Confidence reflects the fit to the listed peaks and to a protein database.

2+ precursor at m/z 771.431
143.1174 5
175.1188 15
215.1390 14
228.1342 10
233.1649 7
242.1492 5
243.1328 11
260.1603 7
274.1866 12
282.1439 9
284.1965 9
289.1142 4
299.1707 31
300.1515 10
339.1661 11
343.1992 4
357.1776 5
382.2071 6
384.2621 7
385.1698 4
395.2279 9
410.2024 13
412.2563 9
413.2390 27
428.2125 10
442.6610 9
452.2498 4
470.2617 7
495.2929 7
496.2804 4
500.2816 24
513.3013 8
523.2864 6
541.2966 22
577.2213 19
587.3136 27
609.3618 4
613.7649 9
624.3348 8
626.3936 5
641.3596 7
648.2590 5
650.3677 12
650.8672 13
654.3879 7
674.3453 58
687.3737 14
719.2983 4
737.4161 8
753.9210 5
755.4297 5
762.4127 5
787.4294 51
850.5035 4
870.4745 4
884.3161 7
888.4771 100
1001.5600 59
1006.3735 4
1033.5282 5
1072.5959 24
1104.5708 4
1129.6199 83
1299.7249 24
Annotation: 175.1188 is y1 +R, 274.1866 is y2 +V, 500.2816 is y4 +PE, 587.3136 is y5 +S, 674.3453 is y6 +S, 787.4294 is y7 +L, 888.4771 is y8 +T, 1001.5600 is y9 +L, 1072.5959 is y10 +A, 1129.6199 is y11 +G, 1299.7249 is y12 +K(ac), 650.3677 is y12 2+, 243.1328 is b2 +IE, 413.2390 is b3 +K(ac), 470.2617 is b4 +G, 541.2966 is b5 +A, 755.4297 is b7 +LT, 870.4745 is y8-H2O, 641.3596 is y12-H2O 2+, 395.2279 is b3-H2O, 452.2498 is b4-H2O, 523.2864 is b5-H2O, 737.4161 is b7-H2O, 850.5035 is b8-H2O, 215.1390 is a2, 513.3013 is a5, 228.1342 is int. K(ac)G, 242.1492 is int. GAL, 299.1707 is int. K(ac)GA, 339.1661 is int. EK(ac)G-H2O, 343.1992 is int. GALT, 357.1776 is int. EK(ac)G, 412.2563 is int. K(ac)GAL, 428.2125 is int. EK(ac)GA, 143.1174 is immonium K(ac), 650.8672 is y12 2+ isotope
Putative peptide: IEK(ac)GALTLSSPEVR (likely, 80%) or (ac)-IEKGALTLSSPEVR (long shot, 15%)
Positional isomers that this scan does not fully resolve.
Protein match: Exosome complex exonuclease RRP44 (DIS3, Q9Y2L1)
Neutral mass: 1540.847 Da

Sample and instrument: The sample originates from Homo sapiens. Sample details: run type: fraction series; strain: Jurkat; material: cell lysate; extract: ubiquitinated peptides (COFRADIC enrichment); method: Q Exactive. Digested with trypsin. The spectra were recorded with HCD fragmentation.